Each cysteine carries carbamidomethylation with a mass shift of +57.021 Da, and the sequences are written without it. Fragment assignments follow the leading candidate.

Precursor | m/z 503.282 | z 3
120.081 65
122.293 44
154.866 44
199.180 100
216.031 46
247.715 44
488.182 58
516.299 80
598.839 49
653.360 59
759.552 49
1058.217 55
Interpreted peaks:
516.299 → y4
653.360 → y5
ID: ATILLIDDHPMLR (prob. 60%)
Neutral mass: 1506.824 Da

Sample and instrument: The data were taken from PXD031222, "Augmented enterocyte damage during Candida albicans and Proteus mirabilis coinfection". Organisms in this study: Candida albicans and Proteus mirabilis HI4320. Sample details: strain: HI4320; medium: KBM cell culture medium; treatment: none (unconditioned medium); time: 5 h. Enzymatic digestion was performed using trypsin. The mass spectrometer used for acquisition was Q Exactive HF.